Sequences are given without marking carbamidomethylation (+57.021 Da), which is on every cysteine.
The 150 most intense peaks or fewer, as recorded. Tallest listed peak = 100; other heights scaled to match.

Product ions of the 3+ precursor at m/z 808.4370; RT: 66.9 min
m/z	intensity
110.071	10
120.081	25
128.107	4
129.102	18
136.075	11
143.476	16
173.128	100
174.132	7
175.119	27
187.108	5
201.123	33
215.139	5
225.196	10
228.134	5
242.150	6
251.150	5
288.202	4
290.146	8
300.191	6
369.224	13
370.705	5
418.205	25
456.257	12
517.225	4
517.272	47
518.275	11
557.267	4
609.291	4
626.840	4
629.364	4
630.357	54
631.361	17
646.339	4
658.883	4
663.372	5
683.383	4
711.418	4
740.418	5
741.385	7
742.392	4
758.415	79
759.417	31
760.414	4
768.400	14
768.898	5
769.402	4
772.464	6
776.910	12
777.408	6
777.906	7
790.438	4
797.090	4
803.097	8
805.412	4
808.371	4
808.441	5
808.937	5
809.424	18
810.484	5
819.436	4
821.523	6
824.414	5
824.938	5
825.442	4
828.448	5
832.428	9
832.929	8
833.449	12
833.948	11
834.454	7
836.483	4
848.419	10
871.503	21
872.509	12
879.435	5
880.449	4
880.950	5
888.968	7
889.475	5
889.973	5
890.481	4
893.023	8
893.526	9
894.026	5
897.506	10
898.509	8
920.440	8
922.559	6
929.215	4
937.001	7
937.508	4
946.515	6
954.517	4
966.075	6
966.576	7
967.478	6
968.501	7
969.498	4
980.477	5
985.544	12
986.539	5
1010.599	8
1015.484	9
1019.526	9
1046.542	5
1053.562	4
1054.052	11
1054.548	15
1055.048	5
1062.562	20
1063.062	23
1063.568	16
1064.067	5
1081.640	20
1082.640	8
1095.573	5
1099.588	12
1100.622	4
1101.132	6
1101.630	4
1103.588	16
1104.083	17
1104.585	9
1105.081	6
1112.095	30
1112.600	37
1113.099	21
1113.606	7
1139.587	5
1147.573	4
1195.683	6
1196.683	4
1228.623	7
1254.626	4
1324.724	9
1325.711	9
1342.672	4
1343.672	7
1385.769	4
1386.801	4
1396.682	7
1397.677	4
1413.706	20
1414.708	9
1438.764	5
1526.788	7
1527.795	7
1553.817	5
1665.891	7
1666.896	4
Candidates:
- SIVSFLLHIANENNLQIVQDR: high, 99%
Mods: none
Calculated mass: 2422.2969 Da
Precursor error: -3.2 ppm
Protein match: Condensin complex subunit dpy-26 (dpy-26, G5EGE9)
Protein's organism: Caenorhabditis elegans
Specificity: one end was not made by the enzyme
Fragment assignments:
- Imm-H, 110.07
- Imm-F, 120.08
- a2, 173.13
- a2 iso1, 174.13
- y1, 175.12
- int(VS), 187.11
- b2, 201.12
- int(NL), 228.13
- int(LQ), 242.15
- int(LH), 251.15
- y2, 290.15
- b3, 300.19
- y6-H2O++, 370.71
- y3, 418.21
- y4, 517.27
- y4 iso1, 518.28
- b6-H2O, 629.36
- y5, 630.36
- y5 iso1, 631.36
- y6-NH3, 741.39
- y6-NH3 iso1, 742.39
- y6, 758.42
- y6 iso1, 759.42
- y6 iso2, 760.41
- b14-NH3++, 768.40
- b14-NH3++ iso1, 768.90
- b14-NH3++ iso2, 769.40
- b14++, 776.91
- b14++ iso1, 777.41
- b14++ iso2, 777.91
- precursor+++, 808.44
- b15-NH3++, 824.94
- b15-NH3++ iso1, 825.44
- y14++, 832.43
- y14++ iso1, 832.93
- b15++, 833.45
- b15++ iso1, 833.95
- b15++ iso2, 834.45
- y7, 871.50
- y7 iso1, 872.51
- y15++, 888.97
- y15++ iso1, 889.48
- y15++ iso2, 889.97
- y15++ iso3, 890.48
- y16-NH3++, 937.00
- y16-NH3++ iso1, 937.51
- y8, 985.54
- b9, 1010.60
- y18-H2O++, 1053.56
- y18-NH3++, 1054.05
- y18-NH3++ iso1, 1054.55
- y18-NH3++ iso2, 1055.05
- y18++, 1062.56
- y18++ iso1, 1063.06
- y18++ iso2, 1063.57
- y18++ iso3, 1064.07
- b10, 1081.64
- b10 iso1, 1082.64
- y9, 1099.59
- y19-NH3++, 1103.59
- y19-NH3++ iso1, 1104.08
- y19-NH3++ iso2, 1104.59
- y19-NH3++ iso3, 1105.08
- y19++, 1112.10
- y19++ iso1, 1112.60
- y19++ iso2, 1113.10
- y19++ iso3, 1113.61
- b11, 1195.68
- b11 iso1, 1196.68
- y10, 1228.62
- b12, 1324.72
- y11, 1342.67
- y12-NH3, 1396.68
- y12-NH3 iso1, 1397.68
- y12, 1413.71
- y12 iso1, 1414.71
- b13, 1438.76
- y13, 1526.79
- y13 iso1, 1527.80
- b15, 1665.89
- b15 iso1, 1666.90

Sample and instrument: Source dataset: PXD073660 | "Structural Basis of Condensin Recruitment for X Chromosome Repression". The sample was obtained from Caenorhabditis elegans. The sample: treatment: BS3 cross-linking; dose: 0.5 mM BS3; extract: in-gel trypsin digest of cross-linked bands. Proteolytic enzyme: trypsin. The peptides were measured on Orbitrap Ascend.